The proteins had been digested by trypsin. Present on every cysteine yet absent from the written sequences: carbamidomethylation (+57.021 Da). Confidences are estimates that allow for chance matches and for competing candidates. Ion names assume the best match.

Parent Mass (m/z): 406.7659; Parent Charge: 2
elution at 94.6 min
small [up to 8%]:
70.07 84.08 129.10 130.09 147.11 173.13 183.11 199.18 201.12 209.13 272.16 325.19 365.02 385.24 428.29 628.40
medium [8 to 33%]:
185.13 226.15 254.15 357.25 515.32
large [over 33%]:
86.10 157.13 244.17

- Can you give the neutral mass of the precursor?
  M = (m/z − 1.00728) × 2 = 811.517 Da.

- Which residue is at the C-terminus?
  K (lysine).

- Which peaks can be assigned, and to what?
  y1 +K at 147.11, y2 +P at 244.17, y3 +I at 357.25, y4 +A at 428.29, y5 +S at 515.32, y6 +L at 628.40, b2 +AL at 185.13, b4 +LS at 385.24, y1-H2O at 129.10, y1-NH3 at 130.09, y2-H2O at 226.15, a2 at 157.13, internal LS-CO at 173.13, internal LS-H2O at 183.11, internal LS at 201.12, internal LSA-H2O at 254.15, internal LSA at 272.16, imm. P at 70.07, imm. K-NH3 at 84.08, imm. L/I at 86.10

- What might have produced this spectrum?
  ALLSAIPK, probability 0.99

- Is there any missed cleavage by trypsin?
  No site was missed.

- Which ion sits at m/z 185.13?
  Ion: b2. m/z: 185.13. Corresponds to the first 2 residues (AL), charge 1+.

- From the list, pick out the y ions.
  y1, y2, y3, y4, y5 and y6.